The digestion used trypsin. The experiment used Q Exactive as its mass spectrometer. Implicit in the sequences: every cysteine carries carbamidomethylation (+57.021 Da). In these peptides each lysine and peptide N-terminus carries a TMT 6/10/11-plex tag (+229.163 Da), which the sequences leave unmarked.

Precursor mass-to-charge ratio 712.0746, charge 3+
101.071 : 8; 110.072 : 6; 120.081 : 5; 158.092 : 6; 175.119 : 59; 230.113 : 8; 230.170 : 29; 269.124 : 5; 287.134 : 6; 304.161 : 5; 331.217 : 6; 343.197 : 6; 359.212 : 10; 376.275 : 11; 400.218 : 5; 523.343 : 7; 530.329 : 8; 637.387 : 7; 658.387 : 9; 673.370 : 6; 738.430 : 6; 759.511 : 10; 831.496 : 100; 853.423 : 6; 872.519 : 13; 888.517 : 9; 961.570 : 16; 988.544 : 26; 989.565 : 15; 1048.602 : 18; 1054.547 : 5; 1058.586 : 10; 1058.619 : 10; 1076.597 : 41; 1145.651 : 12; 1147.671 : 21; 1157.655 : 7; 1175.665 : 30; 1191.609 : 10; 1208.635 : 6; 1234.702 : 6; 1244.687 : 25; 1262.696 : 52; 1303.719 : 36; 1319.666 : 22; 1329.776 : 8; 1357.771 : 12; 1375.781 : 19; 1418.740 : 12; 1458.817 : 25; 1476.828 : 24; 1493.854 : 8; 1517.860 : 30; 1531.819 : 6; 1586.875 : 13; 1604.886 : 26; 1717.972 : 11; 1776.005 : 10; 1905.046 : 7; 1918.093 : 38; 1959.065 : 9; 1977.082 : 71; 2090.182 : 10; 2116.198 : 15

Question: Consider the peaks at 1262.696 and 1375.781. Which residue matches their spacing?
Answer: Spacing 113.085 -> leucine or isoleucine (L/I), residue mass 113.084.

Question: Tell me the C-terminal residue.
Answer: Arginine, R.

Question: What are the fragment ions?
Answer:
- 101.071: Imm-Q
- 158.092: y1-NH3
- 175.119: y1
- 230.113: internal TQ
- 230.170: intact tag
- 287.134: y2-NH3
- 304.161: y2
- 331.217: a1
- 343.197: internal ITQ
- 359.212: b1
- 400.218: y3-NH3
- 530.329: y4
- 658.387: y5
- 831.496: b3
- 872.519: y7
- 888.517: b4
- 961.570: a5
- 989.565: b5
- 1048.602: a6
- 1058.586: b6-H2O
- 1058.619: y9
- 1076.597: b6
- 1145.651: y10
- 1147.671: a7
- 1157.655: b7-H2O
- 1175.665: b7
- 1234.702: a8
- 1244.687: b8-H2O
- 1262.696: b8
- 1303.719: y12
- 1357.771: b9-H2O
- 1375.781: b9
- 1418.740: y13
- 1458.817: b10-H2O
- 1476.828: b10
- 1586.875: b11-H2O
- 1604.886: b11
- 1717.972: b12
- 1776.005: y14

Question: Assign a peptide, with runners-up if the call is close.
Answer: EKDGTSVSITQLLER (confidence 0.99)

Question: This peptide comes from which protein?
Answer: ATP-binding cassette domain-containing protein (GO793_16710, A0A6B0BS66), residues 414 to 428; the same sequence is also encoded elsewhere (other genes: 19).